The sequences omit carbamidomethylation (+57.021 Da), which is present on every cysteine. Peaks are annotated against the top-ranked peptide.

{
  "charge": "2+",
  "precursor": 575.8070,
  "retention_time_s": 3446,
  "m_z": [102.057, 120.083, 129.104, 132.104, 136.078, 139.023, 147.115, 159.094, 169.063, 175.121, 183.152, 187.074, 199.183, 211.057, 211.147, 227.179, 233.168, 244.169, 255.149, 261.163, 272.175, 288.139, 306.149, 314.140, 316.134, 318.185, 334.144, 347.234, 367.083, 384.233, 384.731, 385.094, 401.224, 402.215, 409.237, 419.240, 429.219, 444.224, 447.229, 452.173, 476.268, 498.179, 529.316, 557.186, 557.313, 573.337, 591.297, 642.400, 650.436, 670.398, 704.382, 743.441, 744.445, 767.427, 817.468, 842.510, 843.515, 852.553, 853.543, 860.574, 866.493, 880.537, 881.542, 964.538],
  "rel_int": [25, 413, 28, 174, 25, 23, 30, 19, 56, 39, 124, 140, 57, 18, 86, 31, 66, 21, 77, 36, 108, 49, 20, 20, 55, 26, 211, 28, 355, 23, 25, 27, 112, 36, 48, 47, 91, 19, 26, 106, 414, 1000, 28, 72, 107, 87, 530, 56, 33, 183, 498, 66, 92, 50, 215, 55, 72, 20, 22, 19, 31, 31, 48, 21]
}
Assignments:
y1 +R	175.12
y2 +P	272.18
y4 +GF	476.27
y5 +D	591.30
y6 +L	704.38
y7 +L	817.47
y7²⁺	409.24
y8 +F	964.54
b2 +EG	187.07
b3 +F	334.14
b4 +L	447.23
y2-NH3	255.15
y3-NH3	402.22
b2-H2O	169.06
b3-H2O	316.13
b4-H2O	429.22
a1	102.06
a3	306.15
internal-LL-CO	199.18
internal-LL	227.18
internal-FL-CO	233.17
internal-FL	261.16
internal-GFL	318.19
Imm-F	120.08
Rank 1: EGFLLDGFPR (prob. 99%)
Modifications: none
Bonds covered: 7 of 9
Order not shown by the fragments: E1-G2, G7-F8
Likely co-fragmented peptide: RAESLLPIVGLPESIK/3 at m/z 574.69, with y1 147.12, y3 347.23, b4 444.22, b5 557.31, b6 670.40, y7 743.44, y8 842.51, b8 880.54

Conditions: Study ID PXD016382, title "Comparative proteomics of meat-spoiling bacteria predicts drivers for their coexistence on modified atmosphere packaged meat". Sample details: material: bacterial cells; medium: meat simulation medium; time: exponential growth phase. Protease used: trypsin. Which instrument and fragmentation? Q Exactive HF-X and HCD.